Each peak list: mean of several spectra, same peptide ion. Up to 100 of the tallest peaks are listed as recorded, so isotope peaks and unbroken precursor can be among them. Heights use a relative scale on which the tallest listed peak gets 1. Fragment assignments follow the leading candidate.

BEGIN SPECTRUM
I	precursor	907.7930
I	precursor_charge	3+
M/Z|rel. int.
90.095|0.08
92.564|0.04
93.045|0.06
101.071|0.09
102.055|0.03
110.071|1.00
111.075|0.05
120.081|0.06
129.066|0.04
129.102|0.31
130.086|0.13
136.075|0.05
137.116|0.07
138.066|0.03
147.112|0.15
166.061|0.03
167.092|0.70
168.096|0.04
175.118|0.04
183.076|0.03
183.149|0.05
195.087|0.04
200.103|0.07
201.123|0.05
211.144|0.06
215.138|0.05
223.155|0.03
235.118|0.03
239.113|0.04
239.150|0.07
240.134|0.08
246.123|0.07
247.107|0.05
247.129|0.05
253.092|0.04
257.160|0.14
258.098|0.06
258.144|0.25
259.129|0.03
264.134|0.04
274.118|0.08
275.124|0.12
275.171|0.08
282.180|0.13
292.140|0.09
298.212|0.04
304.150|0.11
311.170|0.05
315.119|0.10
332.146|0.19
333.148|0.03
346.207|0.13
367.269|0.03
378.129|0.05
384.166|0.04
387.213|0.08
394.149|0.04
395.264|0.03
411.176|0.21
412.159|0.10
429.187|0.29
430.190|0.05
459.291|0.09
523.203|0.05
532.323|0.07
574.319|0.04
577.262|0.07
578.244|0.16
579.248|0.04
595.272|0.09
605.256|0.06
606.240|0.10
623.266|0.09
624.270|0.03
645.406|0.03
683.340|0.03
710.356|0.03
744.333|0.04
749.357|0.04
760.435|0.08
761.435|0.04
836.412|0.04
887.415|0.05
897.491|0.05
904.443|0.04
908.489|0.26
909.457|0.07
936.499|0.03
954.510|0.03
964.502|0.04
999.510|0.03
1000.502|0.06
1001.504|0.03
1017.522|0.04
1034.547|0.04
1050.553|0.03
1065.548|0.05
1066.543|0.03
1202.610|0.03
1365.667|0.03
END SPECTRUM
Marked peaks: y1 147.112, y2 275.171, y3 346.207, y4 459.291, y5 574.319, y7 836.412, y8 964.502, y9 1065.548, y10 1202.610, b3 429.187, b4 623.266, b7 904.443, b8 1017.522, y1-H2O 129.102, y1-NH3 130.086, y2-H2O 257.160, y2-NH3 258.144, b2-H2O 274.118, b3-H2O 411.176, b3-NH3 412.159, b4-H2O 605.256, b4-NH3 606.240, b7-NH3 887.415, b8-H2O 999.510, b8-NH3 1000.502, b11-NH3 1365.667, b11-NH3 2+ 683.340, a1 101.071, a2 264.134, a4 595.272, int(PL-CO) 183.149, int(AQ) 200.103, int(PL) 211.144, int(HT) 239.113, int(HH-CO) 247.129, int(DH) 253.092, int(HH) 275.124, int(PLA) 282.180, int(H[Carbamidomethyl]P) 292.140, int(LAI) 298.212, int(HH[Carbamidomethyl]-CO) 304.150, int(HH[Carbamidomethyl]) 332.146, int(FDD) 378.129, int(PLAI) 395.264, int(PLAIH) 532.323, int(PLAIHL) 645.406, Imm-H 110.071, Imm-F 120.081, Imm-Y 136.075, Imm-H 13C 111.075, int(HH[Carbamidomethyl]) 13C 333.148, b3 13C 430.190, b4 13C 624.270, b8-NH3 13C 1001.504, y9 13C 1066.543
Top hit: QYHH[Carbamidomethyl]PLAIHLDHHTKFDDIAQK
Confidence: secure, 99%
Mods: carbamidomethylation on H4
Chemical formula: C123H181N37O34
From protein: D-tagatose-1,6-bisphosphate aldolase subunit GatY (gatY, P0C8J6)
Residues: 72-93

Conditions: Derived from Escherichia coli. How were the ions fragmented? By HCD.